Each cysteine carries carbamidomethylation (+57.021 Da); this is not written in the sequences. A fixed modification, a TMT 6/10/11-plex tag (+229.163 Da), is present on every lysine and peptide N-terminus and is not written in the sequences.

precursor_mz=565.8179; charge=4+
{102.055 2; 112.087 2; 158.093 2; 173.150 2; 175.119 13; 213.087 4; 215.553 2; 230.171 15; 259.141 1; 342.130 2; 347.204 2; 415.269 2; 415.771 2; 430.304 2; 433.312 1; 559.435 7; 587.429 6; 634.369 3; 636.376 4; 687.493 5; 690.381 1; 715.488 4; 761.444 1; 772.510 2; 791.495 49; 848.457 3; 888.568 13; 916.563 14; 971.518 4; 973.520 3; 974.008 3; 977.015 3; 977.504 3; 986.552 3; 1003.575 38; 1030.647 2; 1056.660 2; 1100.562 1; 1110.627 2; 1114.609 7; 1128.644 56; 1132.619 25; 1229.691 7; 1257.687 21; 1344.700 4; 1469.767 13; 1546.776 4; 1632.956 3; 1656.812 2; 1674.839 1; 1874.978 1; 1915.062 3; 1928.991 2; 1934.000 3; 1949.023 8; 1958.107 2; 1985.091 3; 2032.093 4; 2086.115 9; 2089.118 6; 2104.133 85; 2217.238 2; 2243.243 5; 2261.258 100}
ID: KQGGSPDEPDSKATR [99%]
Chemical formula: C87[13C]12H165N24[15N]3O32 | Protein: A-kinase anchor protein 8-like (AKAP8L, Q9ULX6) | Precursor neutral mass: 2259.242 Da | Order not fixed by the main ion series: P6-D7, P9-D10, S11-K12
Assigned peaks:
{102.055 2 immonium E; 112.087 2 immonium R-NH3; 158.093 2 y1-NH3; 173.150 2 n/a; 175.119 13 y1; 213.087 4 internal PD; 215.553 2 n/a; 230.171 15 whole tag; 259.141 1 y2-NH3; 342.130 2 internal PDE; 347.204 2 y3; 415.269 2 b4^2+; 415.771 2 n/a; 430.304 2 n/a; 433.312 1 n/a; 559.435 7 a1; 587.429 6 b1; 634.369 3 n/a; 636.376 4 n/a; 687.493 5 a2; 690.381 1 n/a; 715.488 4 b2; 761.444 1 n/a; 772.510 2 b3; 791.495 49 y5; 848.457 3 n/a; 888.568 13 a5; 916.563 14 b5; 971.518 4 n/a; 973.520 3 n/a; 974.008 3 n/a; 977.015 3 n/a; 977.504 3 n/a; 986.552 3 y7-NH3; 1003.575 38 y7; 1030.647 2 n/a; 1056.660 2 n/a; 1100.562 1 n/a; 1110.627 2 b7-H2O; 1114.609 7 y8-H2O; 1128.644 56 b7; 1132.619 25 y8; 1229.691 7 a8; 1257.687 21 b8; 1344.700 4 y10; 1469.767 13 b10; 1546.776 4 n/a; 1632.956 3 n/a; 1656.812 2 y14-NH3; 1674.839 1 n/a; 1874.978 1 n/a; 1915.062 3 n/a; 1928.991 2 n/a; 1934.000 3 n/a; 1949.023 8 n/a; 1958.107 2 n/a; 1985.091 3 b13; 2032.093 4 n/a; 2086.115 9 n/a; 2089.118 6 n/a; 2104.133 85 n/a; 2217.238 2 n/a; 2243.243 5 n/a; 2261.258 100 n/a}

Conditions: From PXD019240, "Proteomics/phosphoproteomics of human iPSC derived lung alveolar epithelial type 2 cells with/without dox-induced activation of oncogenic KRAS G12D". The biological material was derived from Homo sapiens. Conditions of this sample: strain: iPSC line with NKX2-1 GFP and SFTPC tdTomato reporters; material: iPSC-derived alveolar epithelial type 2 cells; genotype: doxycycline-inducible KRAS G12D in AAVS1; extract: whole proteome; tmt mix: doxycycline vs vehicle. Protease for the digest: trypsin. Acquisition was done on Q Exactive HF-X. These are deconvoluted peaks, so an ion of higher charge, the precursor included, can appear at its 1+ m/z.